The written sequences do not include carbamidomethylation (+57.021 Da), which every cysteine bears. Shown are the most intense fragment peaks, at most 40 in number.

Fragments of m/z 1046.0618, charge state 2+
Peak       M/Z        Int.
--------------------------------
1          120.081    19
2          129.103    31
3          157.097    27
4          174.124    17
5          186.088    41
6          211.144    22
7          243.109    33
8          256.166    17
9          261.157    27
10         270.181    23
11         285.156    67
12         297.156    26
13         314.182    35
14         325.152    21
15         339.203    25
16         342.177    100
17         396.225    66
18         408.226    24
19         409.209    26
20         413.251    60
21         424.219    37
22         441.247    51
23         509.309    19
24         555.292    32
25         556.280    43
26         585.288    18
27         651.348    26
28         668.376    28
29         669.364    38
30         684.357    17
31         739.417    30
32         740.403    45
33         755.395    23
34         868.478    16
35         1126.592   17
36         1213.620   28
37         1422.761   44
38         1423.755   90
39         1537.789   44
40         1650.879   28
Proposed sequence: VGQGVINPLSSEAVALFFN[+0.9840]K (45%)
Measured neutral mass: 2090.109 Da
Identified fragments: Imm-F 120.081, a(2) 129.103, b(2) 157.097, int GQ 186.088, int PL 211.144, int GQG 243.109, int GVI 270.181, b(3) 285.156, a(4) 314.182, b(4)-NH3 325.152, b(4) 342.177, y(3) 409.209, a(5) 413.251, b(5)-NH3 424.219, b(5) 441.247, y(4) 556.280, int PLSSEA 585.288, b(7)-NH3 651.348, b(7) 668.376, y(5) 669.364, y(6) 740.403, y(10) 1126.592, y(11) 1213.620, b(15) 1422.761, y(13) 1423.755, y(14) 1537.789, y(15) 1650.879

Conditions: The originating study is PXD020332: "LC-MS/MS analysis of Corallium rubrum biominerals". Derived from Corallium rubrum. Sample details: material: sclerites; extract: insoluble organic matrix (acetic acid insoluble); setting: aquarium-cultured colonies, 18 °C seawater. Digestion protease: trypsin. Recorded on Q Exactive HF.